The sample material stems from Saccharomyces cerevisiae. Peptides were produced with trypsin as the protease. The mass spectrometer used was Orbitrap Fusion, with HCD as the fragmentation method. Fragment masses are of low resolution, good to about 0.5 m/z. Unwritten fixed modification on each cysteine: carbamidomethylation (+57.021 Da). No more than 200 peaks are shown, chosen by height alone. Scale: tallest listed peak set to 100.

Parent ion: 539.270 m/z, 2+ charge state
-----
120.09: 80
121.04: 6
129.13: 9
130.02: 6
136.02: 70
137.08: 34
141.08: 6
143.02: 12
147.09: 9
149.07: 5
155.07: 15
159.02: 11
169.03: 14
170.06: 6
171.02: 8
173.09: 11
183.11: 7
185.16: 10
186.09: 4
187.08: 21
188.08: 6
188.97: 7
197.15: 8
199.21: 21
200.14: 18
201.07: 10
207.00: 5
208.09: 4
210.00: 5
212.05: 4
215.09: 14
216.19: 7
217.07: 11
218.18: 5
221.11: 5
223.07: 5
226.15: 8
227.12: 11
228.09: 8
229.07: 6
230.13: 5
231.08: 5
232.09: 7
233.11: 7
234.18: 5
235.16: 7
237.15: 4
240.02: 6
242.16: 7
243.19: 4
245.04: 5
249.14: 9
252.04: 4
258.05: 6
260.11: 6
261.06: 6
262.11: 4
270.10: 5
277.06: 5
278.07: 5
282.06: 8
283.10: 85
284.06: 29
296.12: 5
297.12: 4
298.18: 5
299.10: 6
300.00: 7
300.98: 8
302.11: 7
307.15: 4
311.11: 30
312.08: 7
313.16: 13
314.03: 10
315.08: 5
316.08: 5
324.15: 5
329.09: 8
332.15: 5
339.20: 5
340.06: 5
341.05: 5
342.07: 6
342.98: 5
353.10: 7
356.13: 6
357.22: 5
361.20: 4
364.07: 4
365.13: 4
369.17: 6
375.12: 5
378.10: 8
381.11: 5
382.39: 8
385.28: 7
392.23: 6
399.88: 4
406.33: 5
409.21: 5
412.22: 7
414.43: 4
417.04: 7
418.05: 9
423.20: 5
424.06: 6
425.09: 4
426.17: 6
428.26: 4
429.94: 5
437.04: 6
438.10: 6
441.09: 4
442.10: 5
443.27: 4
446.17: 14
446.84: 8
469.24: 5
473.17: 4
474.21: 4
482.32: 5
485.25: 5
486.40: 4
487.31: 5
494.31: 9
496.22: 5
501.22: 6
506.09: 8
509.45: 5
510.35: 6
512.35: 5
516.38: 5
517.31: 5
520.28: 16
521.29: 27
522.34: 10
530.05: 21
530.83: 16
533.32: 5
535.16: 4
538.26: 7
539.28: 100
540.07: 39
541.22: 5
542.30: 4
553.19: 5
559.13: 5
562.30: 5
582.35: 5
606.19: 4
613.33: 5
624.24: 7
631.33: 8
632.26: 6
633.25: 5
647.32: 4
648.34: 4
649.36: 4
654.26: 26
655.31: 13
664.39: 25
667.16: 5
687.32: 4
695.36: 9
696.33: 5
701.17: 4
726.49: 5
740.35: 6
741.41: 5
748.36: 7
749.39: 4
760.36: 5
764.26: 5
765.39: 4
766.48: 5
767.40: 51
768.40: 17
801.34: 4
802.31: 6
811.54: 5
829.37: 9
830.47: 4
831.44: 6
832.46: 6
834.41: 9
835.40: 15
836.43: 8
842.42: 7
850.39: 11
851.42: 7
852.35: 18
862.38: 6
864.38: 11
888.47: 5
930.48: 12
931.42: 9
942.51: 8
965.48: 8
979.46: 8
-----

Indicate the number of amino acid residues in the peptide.
Residue count: 9.

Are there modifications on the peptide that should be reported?
Yes. Present: a heavy SILAC label on K9.

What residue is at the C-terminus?
K (lysine).

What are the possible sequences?
  FYLDPESAK(+8), 0.99

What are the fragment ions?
{"136.02": "imm. Y", "155.07": "y1", "226.15": "y2", "283.10": "a2", "311.11": "b2", "313.16": "y3", "521.29": "y5-H2O or b4-H2O", "654.26": "y6", "655.31": "y6 M+1", "767.40": "y7", "768.40": "y7 M+1", "852.35": "b7", "930.48": "y8", "931.42": "y8 M+1"}